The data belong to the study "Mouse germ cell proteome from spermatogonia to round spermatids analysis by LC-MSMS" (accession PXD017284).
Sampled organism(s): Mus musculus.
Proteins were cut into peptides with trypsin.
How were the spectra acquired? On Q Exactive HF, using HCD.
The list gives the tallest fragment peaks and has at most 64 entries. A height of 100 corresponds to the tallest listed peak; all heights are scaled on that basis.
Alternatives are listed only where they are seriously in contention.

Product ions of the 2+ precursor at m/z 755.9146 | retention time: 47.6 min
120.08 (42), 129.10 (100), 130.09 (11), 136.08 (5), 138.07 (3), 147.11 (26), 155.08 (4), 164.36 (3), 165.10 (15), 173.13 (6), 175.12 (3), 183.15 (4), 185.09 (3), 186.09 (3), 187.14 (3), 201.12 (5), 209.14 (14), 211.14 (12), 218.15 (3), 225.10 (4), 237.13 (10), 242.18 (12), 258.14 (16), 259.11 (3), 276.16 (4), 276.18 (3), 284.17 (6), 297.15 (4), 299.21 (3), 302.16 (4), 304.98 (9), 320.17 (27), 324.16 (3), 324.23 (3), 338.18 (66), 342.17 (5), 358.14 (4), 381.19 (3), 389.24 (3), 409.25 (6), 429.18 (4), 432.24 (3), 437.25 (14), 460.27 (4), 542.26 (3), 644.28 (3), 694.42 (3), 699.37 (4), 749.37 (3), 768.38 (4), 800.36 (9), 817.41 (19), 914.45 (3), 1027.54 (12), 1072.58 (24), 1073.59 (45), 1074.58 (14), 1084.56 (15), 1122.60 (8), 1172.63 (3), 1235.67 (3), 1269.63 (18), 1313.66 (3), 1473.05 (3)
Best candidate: LKGQGPLPMEAIEK (confident, 99%)
PTMs: none
Theoretical neutral mass: 1509.8225 Da
Explained intensity: 41%
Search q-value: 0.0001
Protein match: Coiled-coil and C2 domain-containing protein 1A (Cc2d1a, Q8K1A6)
Organism: Mus musculus
Fragment matches:
mz,ion
147.11,y1
276.16,y2
389.24,y3
460.27,y4
817.41,y7
1027.54,y9
1084.56,y10
1269.63,y12
699.37,y13^2+
242.18,b2
299.21,b3
694.42,b7
1122.60,b11
1235.67,b12
129.10,y1-H2O
130.09,y1-NH3
258.14,y2-H2O
409.25,b4-H2O
358.14,internal PME
429.18,internal PMEA
542.26,internal PMEAI